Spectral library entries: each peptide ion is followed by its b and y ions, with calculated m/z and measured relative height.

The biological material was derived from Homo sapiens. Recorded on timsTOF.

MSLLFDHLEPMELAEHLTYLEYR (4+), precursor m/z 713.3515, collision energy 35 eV
(332.164 | 46) (b(3))
(338.182 | 54) (y(2))
(445.248 | 55) (b(4))
(467.225 | 35) (y(3))
(547.785 | 44) (y(8)^2+)
(580.309 | 59) (y(4))
(592.316 | 29) (b(5))
(612.306 | 100) (y(9)^2+)
(647.825 | 63) (y(10)^2+)
(704.367 | 56) (y(11)^2+)
(707.343 | 46) (b(6))
(722.336 | 34) (b(12)^2+)
(743.372 | 71) (y(5))
(768.888 | 85) (y(12)^2+)
(834.409 | 99) (y(13)^2+)
(844.402 | 56) (b(7))
(844.420 | 68) (y(6))
(882.935 | 62) (y(14)^2+)
(947.447 | 45) (b(16)^2+)
(947.456 | 29) (y(15)^2+)
(957.486 | 31) (b(8))
(957.504 | 59) (y(7))
(1003.989 | 62) (b(17)^2+)
(1003.998 | 46) (y(16)^2+)
(1072.528 | 62) (y(17)^2+)
(1086.529 | 63) (b(9))
(1094.563 | 46) (y(8))
(1130.041 | 63) (y(18)^2+)
(1183.582 | 56) (b(10))
(1203.575 | 52) (y(19)^2+)
(1223.605 | 24) (y(9))
(1294.643 | 32) (y(10))

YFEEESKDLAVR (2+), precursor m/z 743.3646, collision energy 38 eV
(274.187 | 38) (y(2))
(311.139 | 55) (b(2))
(345.224 | 44) (y(3))
(440.182 | 100) (b(3))
(458.309 | 85) (y(4))
(569.224 | 86) (b(4))
(573.336 | 65) (y(5))
(698.267 | 60) (b(5))
(701.430 | 46) (y(6))
(785.299 | 23) (b(6))
(788.462 | 38) (y(7))
(917.505 | 32) (y(8))
(1028.421 | 28) (b(8))
(1046.548 | 44) (y(9))
(1175.590 | 39) (y(10))
(1212.542 | 40) (b(10))
(1322.659 | 32) (y(11))

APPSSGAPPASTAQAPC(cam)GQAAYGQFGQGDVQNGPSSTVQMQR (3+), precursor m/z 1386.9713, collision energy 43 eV
(568.273 | 39) (b(7))
(1033.510 | 28) (y(9))
(1220.591 | 67) (b(14))
(1291.628 | 23) (b(15))
(1388.680 | 100) (b(16))

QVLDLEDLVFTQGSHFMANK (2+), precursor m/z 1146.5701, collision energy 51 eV
(261.156 | 54) (y(2))
(332.193 | 37) (y(3))
(341.218 | 55) (b(3))
(456.245 | 64) (b(4))
(463.233 | 100) (y(4))
(569.329 | 45) (b(5))
(610.302 | 29) (y(5))
(698.372 | 46) (b(6))
(747.361 | 28) (y(6))
(813.399 | 60) (b(7))
(891.414 | 31) (y(8))
(926.483 | 23) (b(8))
(1025.551 | 28) (b(9))
(1120.520 | 21) (y(10))
(1172.620 | 50) (b(10))
(1267.589 | 85) (y(11))
(1366.657 | 35) (y(12))
(1594.768 | 33) (y(14))

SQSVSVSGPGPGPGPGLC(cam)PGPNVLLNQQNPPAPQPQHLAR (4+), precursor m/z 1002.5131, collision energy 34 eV
(402.198 | 83) (b(4))
(489.230 | 100) (b(5))
(588.299 | 52) (b(6))
(606.336 | 86) (y(11)^2+)
(675.331 | 34) (b(7))
(732.352 | 59) (b(8))
(886.427 | 42) (b(10))
(1040.501 | 32) (b(12))
(1137.553 | 41) (b(13))
(1145.114 | 36) (y(21)^2+)
(1193.641 | 33) (y(22)^2+)
(1194.575 | 32) (b(14))
(1273.656 | 51) (y(23)^2+)
(1348.649 | 47) (b(16))
(1461.733 | 73) (b(17))

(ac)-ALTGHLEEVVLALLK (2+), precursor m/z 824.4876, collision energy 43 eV
(260.197 | 54) (y(2))
(328.187 | 96) (b(3))
(373.281 | 79) (y(3))
(385.208 | 38) (b(4))
(444.318 | 66) (y(4))
(522.267 | 100) (b(5))
(557.402 | 24) (y(5))
(635.351 | 57) (b(6))
(656.471 | 51) (y(6))
(755.539 | 41) (y(7))
(764.394 | 64) (b(7))
(884.582 | 33) (y(8))
(893.436 | 46) (b(8))
(992.505 | 94) (b(9))
(1013.624 | 37) (y(9))
(1091.573 | 34) (b(10))
(1126.708 | 51) (y(10))
(1204.657 | 22) (b(11))
(1275.694 | 55) (b(12))
(1388.778 | 22) (b(13))

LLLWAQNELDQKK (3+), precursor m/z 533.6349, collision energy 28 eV
(227.175 | 55) (b(2))
(340.259 | 56) (b(3))
(380.714 | 37) (y(6)^2+)
(403.266 | 51) (y(3))
(501.764 | 62) (y(8)^2+)
(518.293 | 52) (y(4))
(537.283 | 63) (y(9)^2+)
(597.376 | 24) (b(5))
(630.323 | 68) (y(10)^2+)
(631.377 | 44) (y(5))
(686.865 | 44) (y(11)^2+)
(725.434 | 23) (b(6))
(743.407 | 100) (y(12)^2+)
(760.420 | 18) (y(6))
(839.477 | 21) (b(7))
(874.463 | 59) (y(7))
(968.520 | 31) (b(8))
(1002.521 | 34) (y(8))
(1073.559 | 50) (y(9))

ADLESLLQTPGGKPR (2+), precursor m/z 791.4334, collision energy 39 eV
(272.172 | 58) (y(2))
(300.155 | 86) (b(3))
(429.198 | 42) (b(4))
(514.310 | 38) (y(5))
(516.230 | 39) (b(5))
(611.362 | 100) (y(6))
(629.314 | 62) (b(6))
(712.410 | 49) (y(7))
(742.398 | 81) (b(7))
(840.469 | 61) (y(8))
(870.457 | 59) (b(8))
(953.553 | 85) (y(9))
(971.504 | 38) (b(9))
(1066.637 | 19) (y(10))
(1153.669 | 49) (y(11))
(1282.711 | 25) (y(12))
(1407.748 | 12) (b(14))

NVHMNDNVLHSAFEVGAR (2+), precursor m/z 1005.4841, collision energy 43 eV
(303.178 | 100) (y(3))
(836.426 | 61) (y(8))
(1037.483 | 68) (b(9))
(1086.569 | 46) (y(10))
(1174.542 | 34) (b(10))
(1261.574 | 87) (b(11))

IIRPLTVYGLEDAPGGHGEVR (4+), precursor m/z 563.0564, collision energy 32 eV
(227.175 | 27) (b(2))
(404.707 | 48) (y(8)^2+)
(460.251 | 22) (y(4))
(562.260 | 65) (y(11)^2+)
(593.413 | 25) (b(5))
(597.310 | 49) (y(5))
(647.313 | 51) (y(13)^2+)
(654.332 | 69) (y(6))
(694.461 | 37) (b(6))
(711.353 | 39) (y(7))
(793.529 | 100) (b(7))
(808.406 | 54) (y(8))
(879.443 | 56) (y(9))
(885.444 | 18) (y(17)^2+)
(994.470 | 41) (y(10))
(1013.614 | 41) (b(9))